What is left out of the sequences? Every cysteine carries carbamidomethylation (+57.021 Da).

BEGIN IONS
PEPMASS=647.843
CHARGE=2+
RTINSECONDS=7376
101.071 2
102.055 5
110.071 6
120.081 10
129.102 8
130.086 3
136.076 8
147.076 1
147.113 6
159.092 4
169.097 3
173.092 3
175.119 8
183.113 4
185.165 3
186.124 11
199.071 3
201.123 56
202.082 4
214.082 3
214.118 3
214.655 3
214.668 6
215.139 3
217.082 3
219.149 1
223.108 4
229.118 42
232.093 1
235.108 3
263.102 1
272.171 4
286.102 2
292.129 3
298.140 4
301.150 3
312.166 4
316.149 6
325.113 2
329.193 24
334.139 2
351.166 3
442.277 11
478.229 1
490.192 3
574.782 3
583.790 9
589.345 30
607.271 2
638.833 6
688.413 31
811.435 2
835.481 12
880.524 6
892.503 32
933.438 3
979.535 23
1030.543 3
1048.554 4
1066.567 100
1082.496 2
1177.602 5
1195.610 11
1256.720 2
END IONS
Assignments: y1 +R = 175.119 | y2 +P = 272.171 | y3 +G = 329.193 | y4 +I = 442.277 | y5 +F = 589.345 | y6 +V = 688.413 | y7 +F = 835.481 | y8 +G = 892.503 | y9 +S = 979.535 | y10 +S = 1066.567 | y11 +E = 1195.610 | b2 +VE = 229.118 | b3 +S = 316.149 | b6 +SGF = 607.271 | y3-NH3 = 312.166 | y10-H2O = 1048.554 | y11-H2O = 1177.602 | b3-H2O = 298.140 | a2 = 201.123 | parent-H2O^2+ = 638.833 | int. ES-H2O = 199.071 | int. SSG-H2O = 214.082 | int. ES = 217.082 | int. SSG = 232.093 | int. SGF = 292.129 | E immonium = 102.055 | F immonium = 120.081
ID: VESSGFVFIGPR
Match probability: 99%
Other possibilities: none close
Modifications: none; Elemental formula: C60H91N15O17; Calculated mass: 1293.6717 Da; Matched intensity: 77%; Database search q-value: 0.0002; Residues whose order the peaks leave open: none

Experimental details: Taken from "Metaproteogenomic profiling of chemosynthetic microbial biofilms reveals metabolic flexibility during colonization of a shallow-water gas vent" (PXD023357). Recorded for this sample: organism: microbial mat metagenome (Epsilon- and Gammaproteobacteria); material: filamentous microbial biofilm; setting: shallow-water marine gas vent, about 3 m depth; extract: total protein, Laemmli buffer and urea, in-gel trypsin digest; method: label-free nanoLC-MS/MS, C18, Q Exactive HF, data-dependent acquisition. Digestion enzyme: trypsin.